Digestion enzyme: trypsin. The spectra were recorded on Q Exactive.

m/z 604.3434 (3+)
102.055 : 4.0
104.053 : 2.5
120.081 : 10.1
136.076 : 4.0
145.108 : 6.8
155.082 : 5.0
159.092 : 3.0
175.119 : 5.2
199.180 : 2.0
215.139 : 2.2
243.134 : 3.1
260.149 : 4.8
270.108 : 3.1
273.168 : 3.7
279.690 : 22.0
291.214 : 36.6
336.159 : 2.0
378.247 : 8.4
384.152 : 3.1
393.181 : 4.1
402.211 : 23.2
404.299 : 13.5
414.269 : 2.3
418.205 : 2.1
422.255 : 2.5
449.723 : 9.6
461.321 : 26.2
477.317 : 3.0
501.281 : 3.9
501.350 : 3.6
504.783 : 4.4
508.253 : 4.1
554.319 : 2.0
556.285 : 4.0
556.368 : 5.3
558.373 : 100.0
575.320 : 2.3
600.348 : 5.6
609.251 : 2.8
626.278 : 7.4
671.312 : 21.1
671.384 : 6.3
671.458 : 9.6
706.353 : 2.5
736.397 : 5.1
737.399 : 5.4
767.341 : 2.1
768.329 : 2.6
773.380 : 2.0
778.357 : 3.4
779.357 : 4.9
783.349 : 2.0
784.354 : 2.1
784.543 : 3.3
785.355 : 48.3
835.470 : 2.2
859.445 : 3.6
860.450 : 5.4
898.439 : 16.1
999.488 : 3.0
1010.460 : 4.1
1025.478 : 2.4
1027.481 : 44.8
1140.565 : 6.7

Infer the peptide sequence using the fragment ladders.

The 3+ precursor ion, m/z 604.3434, has neutral mass 1810.008 Da.

Reading from the C-terminal end, the y series starts at water plus a proton (19.018):
y1 291.214: +272.196 = K(+144.10)
y2 404.299: +113.085 = L/I
y3 461.321: +57.022 = G
y4 558.373: +97.052 = P
y5 671.458: +113.085 = L/I
y6 784.543: +113.085 = L/I
End of the y ladder to MH+: 1026.47 = residues not identified by this step

Starting from a proton (1.007), the b series reads from the N-terminus:
b1 273.168: +272.161 = Q with the terminal +144.10
b2 402.211: +129.043 = E
b4 556.285: +154.074 = possibly G + P (order not shown)
b5 671.312: +115.027 = D
b6 785.355: +114.043 = N
b7 898.439: +113.084 = L/I
b8 1027.481: +129.042 = E
b9 1140.565: +113.084 = L/I

These singly charged ions give only part of the sequence: [iTRAQ4plex]-QE{154.074}DNLELLPGLK[iTRAQ4plex]. L stands for leucine or isoleucine, which have the same mass.

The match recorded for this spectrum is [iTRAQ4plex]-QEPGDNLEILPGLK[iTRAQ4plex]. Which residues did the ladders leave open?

PG weighs 154.074, for the gap of 154.074.
The peptide's calculated mass is 1810.008 Da.

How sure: almost certain, 99%
Peak assignments: imm. E (102.055), intact tag (145.108), internal PG (155.082), internal LE-CO (215.139), internal LE (243.134), internal PGD (270.108), b1 (273.168), y4 2+ (279.690), y1 (291.214), internal PGDN (384.152), b2 (402.211), y2 (404.299), y3 (461.321), b4 (556.285), y4 (558.373), internal PGDNLE (626.278), b5 (671.312), y5 (671.458), b6-H2O (767.341), b6-NH3 (768.329), y6 (784.543), b6 (785.355), b7 (898.439), a8 (999.488), b8-NH3 (1010.460), b8 (1027.481), b9 (1140.565)